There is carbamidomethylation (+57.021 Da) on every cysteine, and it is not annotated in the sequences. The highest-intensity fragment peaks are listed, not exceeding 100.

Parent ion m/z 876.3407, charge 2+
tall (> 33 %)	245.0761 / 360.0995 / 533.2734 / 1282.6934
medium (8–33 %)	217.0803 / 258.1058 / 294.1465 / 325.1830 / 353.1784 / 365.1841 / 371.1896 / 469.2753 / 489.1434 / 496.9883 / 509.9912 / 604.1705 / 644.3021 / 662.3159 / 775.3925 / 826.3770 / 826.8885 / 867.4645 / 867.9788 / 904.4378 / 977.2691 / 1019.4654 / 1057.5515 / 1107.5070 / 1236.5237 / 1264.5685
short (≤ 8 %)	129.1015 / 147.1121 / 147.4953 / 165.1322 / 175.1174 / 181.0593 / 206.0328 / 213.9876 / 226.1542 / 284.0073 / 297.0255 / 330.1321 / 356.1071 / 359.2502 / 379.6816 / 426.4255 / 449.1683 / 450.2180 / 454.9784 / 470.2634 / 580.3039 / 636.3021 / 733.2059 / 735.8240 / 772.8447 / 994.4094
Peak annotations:
147.1121: y1+ +K
294.1465: y2+ +M(+15.99)
365.1841: y3+ +A
533.2734: y5+ +PA
662.3159: y6+ +E
775.3925: y7+ +I
904.4378: y8+ +E
1019.4654: y9+ +D
245.0761: b2+ +DE
360.0995: b3+ +D
489.1434: b4+ +E
604.1705: b5+ +D
733.2059: b6+ +E
977.2691: b8+ +DE
129.1015: y1-H2O+
469.2753: y5-CH4SO+
644.3021: y6-H2O+
217.0803: a2+
ID: DEDEDEDEIEPAAM(+15.99)K [confident]
Modified residues: oxidation on M14
Molecular formula: C69H106N16O35S
Theoretical neutral mass: 1750.6727 Da
Error: -3.4 ppm
Intensity explained: 53%
Protein: Nucleolin (NCL, P19338)
Location: 162-176
Organism: Homo sapiens
Order not shown by the fragments: D1-E2, P11-A12

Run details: Sample source (organism): Homo sapiens. Precursor fragmentation: HCD.